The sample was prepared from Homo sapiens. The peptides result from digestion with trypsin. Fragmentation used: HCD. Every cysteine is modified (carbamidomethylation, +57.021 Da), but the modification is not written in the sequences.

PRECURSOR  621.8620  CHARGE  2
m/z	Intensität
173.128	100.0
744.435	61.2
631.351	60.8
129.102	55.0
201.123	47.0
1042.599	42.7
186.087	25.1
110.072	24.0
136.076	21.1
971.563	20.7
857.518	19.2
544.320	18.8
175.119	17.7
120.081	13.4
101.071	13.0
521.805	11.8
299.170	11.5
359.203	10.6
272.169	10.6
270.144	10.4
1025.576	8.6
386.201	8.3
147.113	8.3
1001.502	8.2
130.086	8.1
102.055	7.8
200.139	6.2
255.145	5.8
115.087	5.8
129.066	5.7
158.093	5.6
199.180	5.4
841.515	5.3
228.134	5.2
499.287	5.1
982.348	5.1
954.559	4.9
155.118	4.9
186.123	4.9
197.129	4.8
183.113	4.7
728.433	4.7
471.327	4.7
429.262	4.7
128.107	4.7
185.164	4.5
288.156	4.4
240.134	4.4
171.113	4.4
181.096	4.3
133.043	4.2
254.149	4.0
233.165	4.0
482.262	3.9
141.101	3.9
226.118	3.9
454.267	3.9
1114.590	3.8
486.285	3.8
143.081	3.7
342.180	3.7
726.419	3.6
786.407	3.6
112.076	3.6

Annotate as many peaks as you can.
158.093 y1-NH3 | 171.113 internal-VA | 173.128 a2 | 175.119 y1 | 183.113 b2-H2O | 186.087 internal-AN | 186.123 internal-GK | 200.139 internal-NL-CO | 201.123 b2 | 228.134 internal-NL | 254.149 b3-H2O | 255.145 y2-NH3 | 272.169 y2 | 299.170 internal-ANL | 342.180 y3-NH3 | 359.203 y3 | 386.201 b4 | 429.262 y8++ | 482.262 b5-NH3 | 499.287 b5 | 521.805 y10++ | 544.320 y5 | 631.351 y6 | 726.419 y7-H2O | 744.435 y7 | 857.518 y8 | 1025.576 y10-NH3 | 1042.599 y10

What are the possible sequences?
TVANLLSGKSPR
Est. probability: 99%